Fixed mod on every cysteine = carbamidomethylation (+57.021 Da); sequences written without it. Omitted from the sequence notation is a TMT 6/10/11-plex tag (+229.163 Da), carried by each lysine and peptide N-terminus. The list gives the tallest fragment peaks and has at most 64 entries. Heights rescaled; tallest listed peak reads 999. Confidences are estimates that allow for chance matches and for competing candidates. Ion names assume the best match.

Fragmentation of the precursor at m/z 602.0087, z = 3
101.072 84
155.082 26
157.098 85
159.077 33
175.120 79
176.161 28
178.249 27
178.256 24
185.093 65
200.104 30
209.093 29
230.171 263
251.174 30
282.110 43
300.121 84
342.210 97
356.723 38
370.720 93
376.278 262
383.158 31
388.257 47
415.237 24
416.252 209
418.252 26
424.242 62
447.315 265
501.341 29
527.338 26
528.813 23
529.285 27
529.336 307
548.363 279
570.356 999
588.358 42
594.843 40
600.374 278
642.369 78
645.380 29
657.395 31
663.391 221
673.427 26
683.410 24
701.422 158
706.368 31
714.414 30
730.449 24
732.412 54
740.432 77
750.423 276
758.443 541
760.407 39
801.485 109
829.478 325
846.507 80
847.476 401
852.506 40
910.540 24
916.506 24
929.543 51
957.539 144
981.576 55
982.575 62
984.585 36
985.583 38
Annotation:
y1 +K 376.28
y2 +A 447.32
y3 +T 548.36
y4 +D 663.39
y5 +S 750.42
y6 +P 847.48
y6²⁺ 424.24
b1 +W 416.25
b2 +L 529.34
b3 +A 600.37
b4 +T 701.42
b5 +G 758.44
b6 +A 829.48
b7 +Q 957.54
y4-H2O 645.38
y5-H2O 732.41
y6-H2O²⁺ 415.24
b4-H2O 683.41
b5-H2O 740.43
a1 388.26
a2 501.34
a4 673.43
a5 730.45
a6 801.49
a7 929.54
int(PS-CO) 157.10
int(TG) 159.08
int(PS) 185.09
int(AQ) 200.10
int(PSD-H2O) 282.11
int(PSD) 300.12
Imm-Q 101.07
cleaved tag 230.17
Leading candidate: WLATGAQPSDTAK (confident, 99%)
Modified residues: only the fixed ones | Elemental formula: C75[13C]8H132N18[15N]2O24 | Calculated mass: 1802.9932 Da | Explained intensity: 69% | Backbone bonds with an ion: 12 of 12 | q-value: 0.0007 | Protein: Small ribosomal subunit protein bS16 (rpsP, B8FRL6) | Order taken from the database: none

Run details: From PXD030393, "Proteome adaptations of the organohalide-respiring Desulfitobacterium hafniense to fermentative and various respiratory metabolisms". Sampled organism(s): Desulfitobacterium hafniense DCB-2. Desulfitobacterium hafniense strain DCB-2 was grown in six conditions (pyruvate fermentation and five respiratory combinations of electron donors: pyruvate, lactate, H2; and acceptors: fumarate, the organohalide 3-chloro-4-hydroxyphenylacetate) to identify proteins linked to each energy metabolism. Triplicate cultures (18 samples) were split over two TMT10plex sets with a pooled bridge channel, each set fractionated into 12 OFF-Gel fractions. Digestion enzyme: trypsin. Instrument and fragmentation method: Orbitrap Fusion Lumos, HCD.